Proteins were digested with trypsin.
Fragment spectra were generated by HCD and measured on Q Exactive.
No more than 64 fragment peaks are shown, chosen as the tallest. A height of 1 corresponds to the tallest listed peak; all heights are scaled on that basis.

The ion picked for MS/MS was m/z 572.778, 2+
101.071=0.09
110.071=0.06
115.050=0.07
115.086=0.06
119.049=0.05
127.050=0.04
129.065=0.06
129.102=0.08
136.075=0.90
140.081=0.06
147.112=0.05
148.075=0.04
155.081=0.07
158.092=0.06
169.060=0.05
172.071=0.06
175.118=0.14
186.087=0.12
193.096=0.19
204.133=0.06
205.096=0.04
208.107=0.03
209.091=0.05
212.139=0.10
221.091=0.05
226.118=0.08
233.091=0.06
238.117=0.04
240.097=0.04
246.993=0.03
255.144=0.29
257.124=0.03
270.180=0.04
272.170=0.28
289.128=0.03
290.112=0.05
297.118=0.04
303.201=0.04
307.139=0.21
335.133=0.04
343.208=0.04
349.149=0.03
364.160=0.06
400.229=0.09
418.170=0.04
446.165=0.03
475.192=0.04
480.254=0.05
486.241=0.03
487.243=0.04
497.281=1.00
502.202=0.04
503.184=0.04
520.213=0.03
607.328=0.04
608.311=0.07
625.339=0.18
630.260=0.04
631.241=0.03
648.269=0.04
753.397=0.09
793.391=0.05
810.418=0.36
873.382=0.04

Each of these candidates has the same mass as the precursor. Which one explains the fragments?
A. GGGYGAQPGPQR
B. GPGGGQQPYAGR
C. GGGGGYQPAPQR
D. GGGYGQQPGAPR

(D)

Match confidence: 99%
Marked peaks:
101.071 imm Q
115.050 b2
129.065 int(GA)
136.075 imm Y
155.081 int(PG)
158.092 y1-NH3
172.071 b3
175.118 y1
186.087 int(GQ)
193.096 int(GY-CO)
221.091 int(GY)
226.118 int(QP)
255.144 y2-NH3
257.124 int(QQ)
272.170 y2
307.139 a4
335.133 b4
343.208 y3
349.149 int(YGQ)
400.229 y4
480.254 y5-NH3
487.243 y9++
497.281 y5
502.202 b6-H2O
503.184 b6-NH3
520.213 b6
608.311 y6-NH3
625.339 y6
630.260 b7-H2O
631.241 b7-NH3
648.269 b7
753.397 y7
793.391 y8-NH3
810.418 y8
873.382 b10